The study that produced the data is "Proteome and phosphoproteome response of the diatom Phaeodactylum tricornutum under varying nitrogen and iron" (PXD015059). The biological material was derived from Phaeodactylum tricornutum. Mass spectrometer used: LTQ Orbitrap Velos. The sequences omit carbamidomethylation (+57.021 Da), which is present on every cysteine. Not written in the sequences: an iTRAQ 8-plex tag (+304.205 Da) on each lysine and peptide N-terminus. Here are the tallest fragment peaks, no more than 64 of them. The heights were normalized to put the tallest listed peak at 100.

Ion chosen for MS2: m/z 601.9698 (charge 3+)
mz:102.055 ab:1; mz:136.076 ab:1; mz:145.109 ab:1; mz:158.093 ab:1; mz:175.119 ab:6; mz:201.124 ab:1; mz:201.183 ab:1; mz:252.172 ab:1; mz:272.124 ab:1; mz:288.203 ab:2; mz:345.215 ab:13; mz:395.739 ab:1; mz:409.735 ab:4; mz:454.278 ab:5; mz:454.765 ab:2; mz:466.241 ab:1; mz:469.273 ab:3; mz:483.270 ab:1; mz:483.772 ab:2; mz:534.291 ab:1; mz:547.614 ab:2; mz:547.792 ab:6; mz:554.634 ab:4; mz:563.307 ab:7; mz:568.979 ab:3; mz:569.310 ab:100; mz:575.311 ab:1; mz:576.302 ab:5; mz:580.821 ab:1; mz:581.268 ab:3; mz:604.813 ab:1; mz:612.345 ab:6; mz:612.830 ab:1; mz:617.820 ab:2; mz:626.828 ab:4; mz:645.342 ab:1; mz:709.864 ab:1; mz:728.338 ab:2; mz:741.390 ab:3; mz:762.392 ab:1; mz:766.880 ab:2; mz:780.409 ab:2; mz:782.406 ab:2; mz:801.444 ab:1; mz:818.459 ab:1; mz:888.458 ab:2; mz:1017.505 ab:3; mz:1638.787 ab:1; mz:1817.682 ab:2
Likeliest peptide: RIDEFEGTPS(ph)IR (0.80); alternatively RIDEFEGT(ph)PSIR (0.20)
Precursor neutral mass: 1802.888 Da
Fragment ions (best match):
102.055: immonium E
158.093: y1-NH3
175.119: y1
288.203: y2
345.215: b3²⁺
409.735: b4²⁺
454.278: y4-H3PO4
483.270: b5²⁺
547.792: b6²⁺
569.310: precursor-H3PO4³⁺
576.302: b7²⁺
612.345: y6-H3PO4
617.820: b8-H2O²⁺
626.828: b8²⁺
709.864: b10-H3PO4²⁺
741.390: y7-H3PO4
801.444: b4-NH3
818.459: b4
888.458: y8-H3PO4
1017.505: y9-H3PO4